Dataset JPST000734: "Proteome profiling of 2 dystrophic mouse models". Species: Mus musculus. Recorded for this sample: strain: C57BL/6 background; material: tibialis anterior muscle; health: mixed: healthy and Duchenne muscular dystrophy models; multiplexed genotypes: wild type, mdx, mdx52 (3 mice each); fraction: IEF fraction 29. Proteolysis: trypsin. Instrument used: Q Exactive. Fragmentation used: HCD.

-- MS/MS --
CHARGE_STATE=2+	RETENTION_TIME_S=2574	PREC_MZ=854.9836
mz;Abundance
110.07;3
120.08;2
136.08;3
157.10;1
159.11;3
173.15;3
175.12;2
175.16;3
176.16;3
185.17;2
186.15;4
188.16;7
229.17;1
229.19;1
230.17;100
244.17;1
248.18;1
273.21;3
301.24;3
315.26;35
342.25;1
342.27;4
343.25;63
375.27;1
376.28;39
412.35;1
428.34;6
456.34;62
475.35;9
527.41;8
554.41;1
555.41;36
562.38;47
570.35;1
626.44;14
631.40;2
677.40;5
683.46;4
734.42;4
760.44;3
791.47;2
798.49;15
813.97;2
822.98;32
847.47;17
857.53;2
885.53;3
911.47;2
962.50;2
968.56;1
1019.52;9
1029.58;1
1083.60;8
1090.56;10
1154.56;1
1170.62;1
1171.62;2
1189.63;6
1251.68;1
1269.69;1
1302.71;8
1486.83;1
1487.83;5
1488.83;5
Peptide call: (+229.16)-ILVAGDSM(+15.99)DSVK(+229.16)
How sure: near certain, 99%
Chemical formula: C68[13C]8H131N15[15N]2O24S; Backbone bonds with an ion: 11 of 11; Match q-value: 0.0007; Protein's organism: Mus musculus
Identified fragments: 230.17 [cleaved tag] | 315.26 [a1] | 343.25 [b1] | 376.28 [y1] | 428.34 [a2] | 456.34 [b2] | 475.35 [y2] | 527.41 [a3] | 555.41 [b3] | 562.38 [y3] | 626.44 [b4] | 677.40 [y4] | 683.46 [b5] | 760.44 [y5-CH4SO] | 798.49 [b6] | 822.98 [prec-CH4SO++] | 847.47 [y6-CH4SO] | 857.53 [a7] | 885.53 [b7] | 911.47 [y6] | 962.50 [y7-CH4SO] | 968.56 [b8-CH4SO] | 1019.52 [y8-CH4SO] | 1083.60 [b9-CH4SO] | 1090.56 [y9-CH4SO] | 1154.56 [y9] | 1170.62 [b10-CH4SO] | 1171.62 [b10-CH4SO M+1] | 1189.63 [y10-CH4SO] | 1269.69 [b11-CH4SO] | 1302.71 [y11-CH4SO]